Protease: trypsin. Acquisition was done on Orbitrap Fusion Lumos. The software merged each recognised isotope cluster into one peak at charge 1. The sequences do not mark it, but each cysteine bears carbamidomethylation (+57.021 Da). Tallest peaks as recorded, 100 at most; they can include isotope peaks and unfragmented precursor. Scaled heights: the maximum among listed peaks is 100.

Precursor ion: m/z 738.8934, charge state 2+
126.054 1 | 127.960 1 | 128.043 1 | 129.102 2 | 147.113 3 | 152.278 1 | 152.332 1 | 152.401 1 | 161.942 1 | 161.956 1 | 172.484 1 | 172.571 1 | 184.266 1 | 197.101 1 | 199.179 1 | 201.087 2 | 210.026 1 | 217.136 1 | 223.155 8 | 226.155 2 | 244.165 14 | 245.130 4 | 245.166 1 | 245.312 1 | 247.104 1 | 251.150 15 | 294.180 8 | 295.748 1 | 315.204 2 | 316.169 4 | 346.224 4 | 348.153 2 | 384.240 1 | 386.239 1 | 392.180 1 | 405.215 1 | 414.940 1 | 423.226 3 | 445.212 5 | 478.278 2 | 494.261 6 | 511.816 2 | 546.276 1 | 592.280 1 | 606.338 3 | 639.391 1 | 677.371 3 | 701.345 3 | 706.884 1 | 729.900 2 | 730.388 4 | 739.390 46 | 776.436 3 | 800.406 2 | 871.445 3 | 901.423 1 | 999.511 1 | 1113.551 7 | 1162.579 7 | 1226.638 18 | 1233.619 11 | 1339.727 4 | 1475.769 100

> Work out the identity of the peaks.
147.113 (y1 +K); 244.165 (y2 +P); 315.204 (y3 +A); 386.239 (y4 +A); 701.345 (y7 +GEE); 800.406 (y8 +V); 871.445 (y9 +A); 999.511 (y10 +Q); 1113.551 (y11 +N); 1226.638 (y12 +L); 1339.727 (y13 +L); 251.150 (b2 +HL); 478.278 (b4 +LN); 606.338 (b5 +Q); 677.371 (b6 +A); 776.436 (b7 +V); 546.276 (b10(2+) +GEE); 1162.579 (b11 +A); 1233.619 (b12 +A); 129.102 (y1-H2O); 226.155 (y2-H2O); 346.224 (b3-H2O); 223.155 (a2); 730.388 (prec-NH3(2+)); 201.087 (internal EA); 245.166 (y2+i)

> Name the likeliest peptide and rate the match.
HLLNQAVGEEAAPK
Chance of being right: 99%

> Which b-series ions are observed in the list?
b2, b4, b5, b6, b7, b10, b11 and b12.

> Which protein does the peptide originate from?
Nuclear speckle splicing regulatory protein 1 (Nsrp1, Q5NCR9), residues 185 to 198.

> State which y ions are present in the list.
y1, y2, y3, y4, y7, y8, y9, y10, y11, y12 and y13.

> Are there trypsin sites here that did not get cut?
No missed cleavages.